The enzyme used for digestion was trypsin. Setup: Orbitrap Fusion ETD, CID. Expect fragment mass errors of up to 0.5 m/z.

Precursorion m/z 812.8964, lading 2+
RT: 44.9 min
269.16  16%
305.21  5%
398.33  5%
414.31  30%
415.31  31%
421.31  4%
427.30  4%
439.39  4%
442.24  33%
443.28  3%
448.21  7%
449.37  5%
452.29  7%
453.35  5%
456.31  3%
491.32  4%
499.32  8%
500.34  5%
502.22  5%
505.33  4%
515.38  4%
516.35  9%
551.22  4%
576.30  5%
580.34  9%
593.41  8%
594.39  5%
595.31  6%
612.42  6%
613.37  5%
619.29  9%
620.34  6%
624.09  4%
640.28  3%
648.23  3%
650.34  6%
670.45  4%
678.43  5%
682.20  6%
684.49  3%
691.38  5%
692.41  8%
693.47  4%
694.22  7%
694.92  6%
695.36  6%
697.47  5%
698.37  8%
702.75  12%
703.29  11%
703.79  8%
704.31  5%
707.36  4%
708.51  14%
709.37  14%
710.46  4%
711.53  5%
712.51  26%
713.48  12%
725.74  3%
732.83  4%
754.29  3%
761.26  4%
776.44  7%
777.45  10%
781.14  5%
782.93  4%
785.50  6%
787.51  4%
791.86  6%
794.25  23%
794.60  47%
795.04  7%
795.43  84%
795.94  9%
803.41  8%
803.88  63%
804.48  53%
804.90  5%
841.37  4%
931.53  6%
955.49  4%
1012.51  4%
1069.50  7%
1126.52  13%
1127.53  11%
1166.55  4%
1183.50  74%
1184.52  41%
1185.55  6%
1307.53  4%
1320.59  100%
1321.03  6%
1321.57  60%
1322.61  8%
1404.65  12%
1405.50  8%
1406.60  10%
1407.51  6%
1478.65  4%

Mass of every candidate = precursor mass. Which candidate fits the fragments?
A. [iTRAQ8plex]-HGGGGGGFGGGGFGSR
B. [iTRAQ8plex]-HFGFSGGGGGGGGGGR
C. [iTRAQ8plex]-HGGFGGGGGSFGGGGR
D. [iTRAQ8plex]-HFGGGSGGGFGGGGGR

(A)
Matching b and y ions: 17 for A, 5 for B, 11 for C and 6 for D.

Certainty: confident, 99%
Ions assigned: 1183.50 is y15, 803.88 is parent-H2O(2+), 1184.52 is y15 M+1, 442.24 is b1, 414.31 is a1, 709.37 is b6-H2O, 1126.52 is y14, 1127.53 is y14 M+1, 580.34 is y6, 619.29 is y7-H2O, 499.32 is b2, 694.22 is y8, 1069.50 is y13, 448.21 is y4-H2O, 595.31 is b4-H2O, 931.53 is b8, 710.46 is b6-H2O M+1, 505.33 is y5-H2O, 1012.51 is y12, 841.37 is y9, 955.49 is y11, 1166.55 is y15-NH3, 670.45 is b5, 443.28 is b1 M+1